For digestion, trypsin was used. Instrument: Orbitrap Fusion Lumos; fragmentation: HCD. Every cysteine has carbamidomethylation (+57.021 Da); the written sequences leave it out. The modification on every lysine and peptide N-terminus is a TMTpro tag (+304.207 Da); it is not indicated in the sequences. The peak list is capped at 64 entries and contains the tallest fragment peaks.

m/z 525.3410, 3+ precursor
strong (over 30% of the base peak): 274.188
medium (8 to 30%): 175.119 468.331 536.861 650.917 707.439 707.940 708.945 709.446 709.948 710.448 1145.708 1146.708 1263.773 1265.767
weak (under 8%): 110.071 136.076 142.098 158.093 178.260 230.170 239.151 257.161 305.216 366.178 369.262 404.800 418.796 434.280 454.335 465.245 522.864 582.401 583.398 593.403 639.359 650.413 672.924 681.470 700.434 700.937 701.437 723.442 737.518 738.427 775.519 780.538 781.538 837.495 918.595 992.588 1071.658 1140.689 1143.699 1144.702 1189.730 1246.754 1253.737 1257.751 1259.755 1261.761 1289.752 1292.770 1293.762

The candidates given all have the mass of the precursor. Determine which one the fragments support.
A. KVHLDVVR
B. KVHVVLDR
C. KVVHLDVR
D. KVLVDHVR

C; KVVHLDVR. Matches among the b and y ions: 8 for A, 7 for B, 12 for C and 8 for D.

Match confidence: near certain
Ions assigned: [(110.071, "Imm-H"), (158.093, "y1-NH3"), (175.119, "y1"), (257.161, "y2-NH3"), (274.188, "y2"), (305.216, "whole tag"), (366.178, "internal HLD"), (369.262, "b1^2"), (418.796, "b2^2"), (465.245, "internal VHLD"), (468.331, "b3^2"), (536.861, "b4^2"), (593.403, "b5^2"), (639.359, "y5"), (650.917, "b6^2"), (737.518, "b1"), (738.427, "y6"), (837.495, "y7")]